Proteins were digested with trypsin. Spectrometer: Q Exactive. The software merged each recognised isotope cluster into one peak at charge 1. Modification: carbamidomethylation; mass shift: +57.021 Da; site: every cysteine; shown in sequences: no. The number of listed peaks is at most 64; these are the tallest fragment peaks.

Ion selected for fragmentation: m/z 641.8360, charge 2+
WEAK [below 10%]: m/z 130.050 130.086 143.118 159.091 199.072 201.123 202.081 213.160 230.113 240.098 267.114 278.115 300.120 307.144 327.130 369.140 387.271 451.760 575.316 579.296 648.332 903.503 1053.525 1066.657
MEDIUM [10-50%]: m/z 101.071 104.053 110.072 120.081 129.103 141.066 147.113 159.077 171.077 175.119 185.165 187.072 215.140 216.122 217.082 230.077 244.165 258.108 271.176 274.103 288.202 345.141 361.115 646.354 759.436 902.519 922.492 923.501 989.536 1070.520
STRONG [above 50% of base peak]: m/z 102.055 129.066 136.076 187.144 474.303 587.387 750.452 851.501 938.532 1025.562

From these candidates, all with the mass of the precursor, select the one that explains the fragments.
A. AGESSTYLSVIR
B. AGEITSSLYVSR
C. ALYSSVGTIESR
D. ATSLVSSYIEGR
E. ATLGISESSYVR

Pick A, AGESSTYLSVIR. Matches among the b and y ions: 12 for A, 4 for B, 1 for C, 2 for D and 1 for E.

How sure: 99%
Peaks accounted for:
mz,ion
1025.562,y9
938.532,y8
750.452,y6
851.501,y7
587.387,y5
136.076,Y immonium
474.303,y4
102.055,E immonium
129.066,b2
175.119,y1
258.108,b3
187.072,internal GE
101.071,a2
217.082,internal ES
159.077,internal GE-CO
288.202,y2
345.141,b4
185.165,internal VI-CO
274.103,internal GES
271.176,y2-NH3
387.271,y3
199.072,internal ES-H2O
327.130,b4-H2O
230.113,a3
213.160,internal VI
240.098,b3-H2O
201.123,internal LS